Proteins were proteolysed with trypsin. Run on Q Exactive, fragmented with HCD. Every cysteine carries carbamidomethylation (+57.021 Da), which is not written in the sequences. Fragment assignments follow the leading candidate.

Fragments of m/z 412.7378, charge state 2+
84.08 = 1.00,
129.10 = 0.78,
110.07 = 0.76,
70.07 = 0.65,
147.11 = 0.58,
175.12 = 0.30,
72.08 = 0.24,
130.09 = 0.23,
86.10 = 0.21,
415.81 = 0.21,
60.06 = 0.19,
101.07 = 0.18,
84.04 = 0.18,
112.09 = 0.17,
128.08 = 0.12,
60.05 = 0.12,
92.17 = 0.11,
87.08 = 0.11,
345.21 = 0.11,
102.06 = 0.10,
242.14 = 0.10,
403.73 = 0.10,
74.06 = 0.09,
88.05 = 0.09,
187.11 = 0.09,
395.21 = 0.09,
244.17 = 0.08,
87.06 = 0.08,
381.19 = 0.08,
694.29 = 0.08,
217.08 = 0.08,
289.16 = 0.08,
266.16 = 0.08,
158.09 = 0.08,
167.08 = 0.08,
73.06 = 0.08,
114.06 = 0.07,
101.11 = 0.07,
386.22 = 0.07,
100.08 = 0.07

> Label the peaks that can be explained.
70.07 = immonium P, 72.08 = immonium V, 74.06 = immonium T, 84.08 = immonium K-NH3, 101.11 = immonium K, 110.07 = immonium H, 129.10 = y1-H2O, 130.09 = y1-NH3, 147.11 = y1, 266.16 = b2, 289.16 = b5^2, 345.21 = y3, 381.19 = b3, 403.73 = p-H2O^2

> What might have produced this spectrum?
HKDVPTK (95%)

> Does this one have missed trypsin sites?
1, after K2.

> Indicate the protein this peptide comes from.
Phytanoyl-CoA hydroxylase-interacting protein-like (Phyhipl, Q8BGT8), residues 99 to 105.

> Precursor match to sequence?
Referenced to the computed m/z of 412.7349, the error is +7.1 ppm.